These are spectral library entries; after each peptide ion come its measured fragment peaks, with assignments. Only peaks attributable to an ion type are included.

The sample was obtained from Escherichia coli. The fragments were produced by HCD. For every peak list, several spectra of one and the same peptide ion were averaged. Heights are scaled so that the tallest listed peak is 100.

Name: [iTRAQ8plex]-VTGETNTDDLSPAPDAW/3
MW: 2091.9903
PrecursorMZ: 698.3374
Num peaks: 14
102.056 36 E immonium
159.093 71 W immonium
205.099 73 y1
276.136 29 y2
305.211 51 tag ion
404.280 100 b1
488.217 45 y4
505.330 24 b2
562.353 17 b3
691.395 50 b4
692.387 20 b4 M+1
792.448 19 b5
906.484 22 b6
1237.590 35 b9
Probability correct: 0.99

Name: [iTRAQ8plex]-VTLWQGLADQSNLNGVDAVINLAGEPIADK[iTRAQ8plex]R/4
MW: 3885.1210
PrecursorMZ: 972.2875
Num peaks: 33
101.072 40 Q immonium
159.093 70 W immonium
171.115 19 GL internal
175.120 42 y1
187.073 25 AD internal
200.141 23 NL-CO internal
211.146 25 PI internal
228.136 31 NL internal
244.095 27 DQ internal
286.142 26 VDA internal
305.211 57 tag ion
404.282 100 b1
487.322 20 b2-H2O
505.329 35 b2
600.403 22 b3-H2O
607.422 86 y2
618.416 89 b3
744.434 27 y11(2+)
800.972 22 y12(2+)
804.495 55 b4
932.559 46 b5
943.547 24 y15(2+)
989.577 82 b6
1003.627 71 y6
1021.591 26 y17(2+)
1102.670 38 b7
1173.706 28 b8
1189.701 40 y8
1260.722 49 y9
1288.730 24 b9
1487.849 28 y11
1488.861 28 y11 M+1
1600.937 27 y12
Probability correct: 0.99